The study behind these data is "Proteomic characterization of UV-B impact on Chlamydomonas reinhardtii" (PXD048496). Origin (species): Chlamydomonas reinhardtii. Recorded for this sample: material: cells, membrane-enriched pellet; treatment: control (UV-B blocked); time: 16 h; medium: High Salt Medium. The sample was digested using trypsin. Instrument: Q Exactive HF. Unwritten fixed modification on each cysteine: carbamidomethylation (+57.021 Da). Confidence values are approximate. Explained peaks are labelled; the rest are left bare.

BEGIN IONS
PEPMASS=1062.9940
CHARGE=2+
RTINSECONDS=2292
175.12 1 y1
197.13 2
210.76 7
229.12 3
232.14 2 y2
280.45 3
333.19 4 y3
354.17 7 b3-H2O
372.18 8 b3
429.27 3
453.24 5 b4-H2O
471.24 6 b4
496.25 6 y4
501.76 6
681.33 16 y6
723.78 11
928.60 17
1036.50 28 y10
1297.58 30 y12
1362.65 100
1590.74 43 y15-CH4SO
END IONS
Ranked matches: {"ELEVEVENM[Oxidation]GGQLNAYTGR": "confident"}
PTMs: oxidation on M9; Formula: C88H141N25O34S; Monoisotopic mass: 2123.9793 Da; Share of listed intensity explained: 51%; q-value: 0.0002; From protein: mitochondrial processing peptidase (CHLRE_12g523850v5, A8J5P7); Position in protein: 120-138; Precursor neutral mass: 2123.973 Da